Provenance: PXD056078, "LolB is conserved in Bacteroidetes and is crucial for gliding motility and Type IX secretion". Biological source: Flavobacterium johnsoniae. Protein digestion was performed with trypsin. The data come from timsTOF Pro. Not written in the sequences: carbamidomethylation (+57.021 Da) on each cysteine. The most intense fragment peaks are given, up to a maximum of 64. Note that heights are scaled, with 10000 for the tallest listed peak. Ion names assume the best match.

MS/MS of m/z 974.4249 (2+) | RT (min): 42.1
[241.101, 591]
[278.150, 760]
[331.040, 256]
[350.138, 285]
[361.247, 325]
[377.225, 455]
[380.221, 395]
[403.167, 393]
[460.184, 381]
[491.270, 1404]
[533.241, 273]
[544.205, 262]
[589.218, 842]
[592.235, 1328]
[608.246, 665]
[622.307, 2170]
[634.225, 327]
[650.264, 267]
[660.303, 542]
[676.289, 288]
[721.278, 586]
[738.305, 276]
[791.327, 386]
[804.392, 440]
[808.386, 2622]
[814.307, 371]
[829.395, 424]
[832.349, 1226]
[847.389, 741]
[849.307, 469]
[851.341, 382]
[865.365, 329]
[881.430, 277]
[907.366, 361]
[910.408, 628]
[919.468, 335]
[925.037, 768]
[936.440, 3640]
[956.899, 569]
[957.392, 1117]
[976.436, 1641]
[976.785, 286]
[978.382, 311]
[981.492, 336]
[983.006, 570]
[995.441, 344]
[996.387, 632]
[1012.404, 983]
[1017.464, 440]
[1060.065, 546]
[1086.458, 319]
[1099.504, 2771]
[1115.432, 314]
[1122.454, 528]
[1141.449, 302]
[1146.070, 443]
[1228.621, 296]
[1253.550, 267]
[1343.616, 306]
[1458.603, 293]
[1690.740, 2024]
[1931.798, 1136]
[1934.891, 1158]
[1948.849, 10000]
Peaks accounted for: 278.150 = y2; 377.225 = y3; 491.270 = y4; 622.307 = y5; 808.386 = y6; 936.440 = y8; 1099.504 = y9; 1690.740 = y14; 721.278 = b6; 1012.404 = b8; 403.167 = b3-H2O; 460.184 = b4-H2O; 589.218 = b5-H2O; 1122.454 = b10-H2O; 350.138 = int(YGE)
Candidate: EQYGENQYGAWMNVMK, almost certain, 99%
Mods: none
Formula: C85H122N22O27S2
Share of listed intensity explained: 36%
Bond coverage: 9 of 15
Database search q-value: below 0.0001
Order taken from the database: E1-Q2, Y3-N6, G9-A10, M15-K16